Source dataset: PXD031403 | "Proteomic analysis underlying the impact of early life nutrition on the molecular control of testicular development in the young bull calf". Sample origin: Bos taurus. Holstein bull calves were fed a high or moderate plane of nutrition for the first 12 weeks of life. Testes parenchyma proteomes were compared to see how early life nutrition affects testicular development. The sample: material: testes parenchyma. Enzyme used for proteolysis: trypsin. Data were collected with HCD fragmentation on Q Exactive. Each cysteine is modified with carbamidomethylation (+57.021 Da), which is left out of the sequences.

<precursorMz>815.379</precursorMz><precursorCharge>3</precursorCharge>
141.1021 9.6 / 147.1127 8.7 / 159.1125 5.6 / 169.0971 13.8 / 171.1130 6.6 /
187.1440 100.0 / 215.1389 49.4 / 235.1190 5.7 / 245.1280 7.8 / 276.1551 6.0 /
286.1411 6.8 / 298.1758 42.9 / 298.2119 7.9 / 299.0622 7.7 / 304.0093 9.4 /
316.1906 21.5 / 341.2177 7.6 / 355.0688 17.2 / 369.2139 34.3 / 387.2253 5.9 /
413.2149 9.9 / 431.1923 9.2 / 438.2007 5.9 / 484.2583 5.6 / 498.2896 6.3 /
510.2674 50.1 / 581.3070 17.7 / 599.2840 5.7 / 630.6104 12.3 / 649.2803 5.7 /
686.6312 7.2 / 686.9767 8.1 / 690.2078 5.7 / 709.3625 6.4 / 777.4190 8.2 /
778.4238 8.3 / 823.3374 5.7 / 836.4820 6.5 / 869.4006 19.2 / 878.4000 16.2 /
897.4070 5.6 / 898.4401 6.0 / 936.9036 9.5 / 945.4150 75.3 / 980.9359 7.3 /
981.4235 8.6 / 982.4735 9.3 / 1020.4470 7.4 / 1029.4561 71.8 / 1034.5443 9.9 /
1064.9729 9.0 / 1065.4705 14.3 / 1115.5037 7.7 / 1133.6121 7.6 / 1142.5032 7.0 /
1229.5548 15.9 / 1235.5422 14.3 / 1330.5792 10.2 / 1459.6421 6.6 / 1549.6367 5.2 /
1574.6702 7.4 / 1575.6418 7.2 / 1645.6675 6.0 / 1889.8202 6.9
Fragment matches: y(1) (147.11); y(2) (276.16); y(3) (413.21); y(4) (510.27); y(5) (581.31); y(6) (709.36); y(7) (869.40); y(8) (982.47); y(9) (1142.50); y(10) (1229.55); y(11) (1330.58); y(12) (1459.64); y(13) (1574.67); y(14) (1645.67); y(14)^2 (823.34); y(16) (1889.82); y(16)^2 (945.42); y(17)^2 (980.94); y(18)^2 (1029.46); y(19)^2 (1064.97); y(20)^2 (1115.50); b(2) (215.14); b(3) (316.19); b(4) (387.23); y(16)-17^2 (936.90); y(18)-18^2 (1020.45); b(3)-18 (298.18); b(4)-18 (369.21); a(2) (187.14); AP-28 internal (141.10); AP internal (169.10); PH internal (235.12); PF internal (245.13); PFAD internal (431.19); PAPFA internal (484.26); PAPFAD internal (599.28); y(19)^2 iso1 (1065.47)
Best match: TLTAPAPFADETSCLCQAPHEK
Estimated probability: 99%
Other contenders: nothing close
Modified residues: only the fixed ones; Chemical formula: C104H162N28O36S2; Monoisotopic mass: 2443.1148 Da; Explained intensity: 76%; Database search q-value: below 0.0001; Taxon: Bos taurus